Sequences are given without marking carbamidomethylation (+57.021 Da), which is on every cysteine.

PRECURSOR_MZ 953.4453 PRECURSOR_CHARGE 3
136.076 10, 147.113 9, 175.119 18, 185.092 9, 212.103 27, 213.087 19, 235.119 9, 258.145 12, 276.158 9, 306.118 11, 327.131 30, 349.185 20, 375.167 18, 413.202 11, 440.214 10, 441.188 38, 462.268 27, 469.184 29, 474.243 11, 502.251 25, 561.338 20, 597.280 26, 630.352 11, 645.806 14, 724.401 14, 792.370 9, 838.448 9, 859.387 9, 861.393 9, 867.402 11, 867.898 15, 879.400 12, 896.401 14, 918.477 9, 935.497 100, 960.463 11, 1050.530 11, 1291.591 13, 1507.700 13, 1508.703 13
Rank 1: QGFPHEISPISDMTSTGLSQDKPEEK, probability 60%
Neutral mass: 2857.314 Da
Peak annotations: 147.113 [y1] | 258.145 [y2-H2O] | 276.158 [y2] | 413.202 [internal PISD] | 502.251 [y4] | 630.352 [y5] | 645.806 [b12-H2O 2+] | 792.370 [b7-NH3] | 867.898 [y16-H2O 2+] | 879.400 [b8-NH3] | 960.463 [y8] | 1291.591 [b12-NH3]

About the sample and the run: Source organism: Felis catus. Recorded for this sample: material: brain tissue; health: healthy. Digest: trypsin. Acquisition: HCD on Q Exactive HF.